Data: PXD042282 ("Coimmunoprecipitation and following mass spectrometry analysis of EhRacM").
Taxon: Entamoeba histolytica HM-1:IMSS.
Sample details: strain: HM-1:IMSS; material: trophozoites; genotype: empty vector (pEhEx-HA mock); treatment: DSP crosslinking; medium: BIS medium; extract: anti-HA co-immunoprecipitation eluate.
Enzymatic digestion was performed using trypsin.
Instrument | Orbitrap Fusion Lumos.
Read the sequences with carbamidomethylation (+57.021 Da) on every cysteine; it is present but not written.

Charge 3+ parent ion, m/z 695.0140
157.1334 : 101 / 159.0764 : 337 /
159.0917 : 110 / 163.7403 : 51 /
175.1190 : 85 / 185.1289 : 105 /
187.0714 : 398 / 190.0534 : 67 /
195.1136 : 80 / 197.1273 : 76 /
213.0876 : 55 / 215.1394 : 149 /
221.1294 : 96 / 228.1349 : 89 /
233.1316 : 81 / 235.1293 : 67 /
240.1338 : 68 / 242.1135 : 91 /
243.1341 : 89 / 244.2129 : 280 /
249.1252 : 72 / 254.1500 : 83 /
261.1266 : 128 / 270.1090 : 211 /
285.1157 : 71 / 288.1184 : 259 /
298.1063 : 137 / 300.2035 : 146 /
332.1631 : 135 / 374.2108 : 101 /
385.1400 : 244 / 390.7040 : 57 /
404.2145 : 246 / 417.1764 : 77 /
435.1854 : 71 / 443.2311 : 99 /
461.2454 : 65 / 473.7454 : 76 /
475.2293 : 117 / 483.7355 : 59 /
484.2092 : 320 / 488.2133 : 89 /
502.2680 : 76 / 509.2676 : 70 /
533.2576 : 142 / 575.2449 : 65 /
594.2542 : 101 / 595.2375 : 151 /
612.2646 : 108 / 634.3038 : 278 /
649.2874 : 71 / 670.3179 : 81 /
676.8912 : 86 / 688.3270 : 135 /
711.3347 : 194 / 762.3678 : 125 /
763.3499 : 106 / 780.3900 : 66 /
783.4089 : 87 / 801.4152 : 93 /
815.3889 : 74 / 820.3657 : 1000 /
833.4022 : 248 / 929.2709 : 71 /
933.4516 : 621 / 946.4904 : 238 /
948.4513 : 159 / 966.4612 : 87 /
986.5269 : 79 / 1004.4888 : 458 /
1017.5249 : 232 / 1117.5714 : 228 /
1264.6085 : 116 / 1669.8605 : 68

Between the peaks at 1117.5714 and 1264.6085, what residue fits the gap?
The spacing comes out at 147.0371. That corresponds to methionine (M) with oxidation, residue mass 147.0354.

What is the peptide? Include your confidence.
DATFASIIM(ox)LALGETEGAEK
Confidence: near certain, 99%
Lower-ranked matches: -

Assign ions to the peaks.
404.21 (y4), 533.26 (y5), 634.30 (y6), 763.35 (y7), 820.37 (y8), 933.45 (y9), 1004.49 (y10), 1117.57 (y11), 1264.61 (y12), 187.07 (b2), 288.12 (b3), 435.19 (b4), 966.46 (b9), 270.11 (b3-H2O), 417.18 (b4-H2O), 488.21 (b5-H2O), 575.24 (b6-H2O), 688.33 (b7-H2O), 801.42 (b8-H2O), 948.45 (b9-H2O), 159.08 (a2), 157.13 (LA-CO internal), 185.13 (LA internal), 221.13 (TF-CO internal), 233.13 (IM(ox)-CO internal), 249.13 (TF internal), 261.13 (IM(ox) internal), 332.16 (M(ox)LA internal), 374.21 (IIM(ox) internal), 461.25 (SIIM(ox) internal)

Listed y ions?
y4, y5, y6, y7, y8, y9, y10, y11 and y12.

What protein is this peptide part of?
GH15-like domain-containing protein (EHI_044370, C4M784), residues 334 to 353.

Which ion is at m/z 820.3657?
The ion at m/z 820.3657 is y8, corresponding to the last 8 residues (GETEGAEK), charge 1+.